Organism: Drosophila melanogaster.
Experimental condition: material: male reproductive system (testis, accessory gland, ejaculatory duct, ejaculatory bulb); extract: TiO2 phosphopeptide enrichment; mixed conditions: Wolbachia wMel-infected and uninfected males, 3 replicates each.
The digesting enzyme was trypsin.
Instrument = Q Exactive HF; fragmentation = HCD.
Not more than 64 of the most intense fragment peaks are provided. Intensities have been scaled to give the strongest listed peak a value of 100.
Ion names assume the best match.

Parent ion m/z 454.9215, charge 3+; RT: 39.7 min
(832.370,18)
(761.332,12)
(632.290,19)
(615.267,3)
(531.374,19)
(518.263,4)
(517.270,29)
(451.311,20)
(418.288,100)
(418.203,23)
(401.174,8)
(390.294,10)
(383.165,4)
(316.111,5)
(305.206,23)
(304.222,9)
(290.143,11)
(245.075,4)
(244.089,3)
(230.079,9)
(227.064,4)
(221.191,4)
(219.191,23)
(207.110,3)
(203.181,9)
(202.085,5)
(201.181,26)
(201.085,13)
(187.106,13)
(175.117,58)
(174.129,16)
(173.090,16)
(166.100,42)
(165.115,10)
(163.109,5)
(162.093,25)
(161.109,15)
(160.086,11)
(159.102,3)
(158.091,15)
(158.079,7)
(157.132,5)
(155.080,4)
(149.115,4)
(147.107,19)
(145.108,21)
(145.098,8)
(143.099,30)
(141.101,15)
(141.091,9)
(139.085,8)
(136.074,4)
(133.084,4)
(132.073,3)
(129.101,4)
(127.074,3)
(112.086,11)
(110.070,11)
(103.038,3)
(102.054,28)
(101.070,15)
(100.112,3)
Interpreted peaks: 175.117: y1 +R, 290.143: y2 +D, 418.203: y3 +Q, 517.270: y4 +V, 632.290: y5 +D, 761.332: y6 +E, 832.370: y7 +A, 418.288: b1 +(itraq8)-L, 531.374: b2 +I, 158.091: y1-NH3, 401.174: y3-NH3, 615.267: y5-NH3, 390.294: a1, 316.111: internal AED, 101.070: immonium Q, 102.054: immonium E, 112.086: immonium R-NH3
Plausible peptides: {"(itraq8)-LIAEDVQDR": 0.99}
Molecular formula: C51[13C]7H99N16[15N]O20 | Calculated mass: 1361.7457 Da | Error: -2.3 ppm | Share of listed intensity explained: 44% | From protein: Small ribosomal subunit protein eS1 (RpS3A, P55830) | Position in protein: 89-97 | Precursor neutral mass: 1361.743 Da | Residues the ladder does not order: none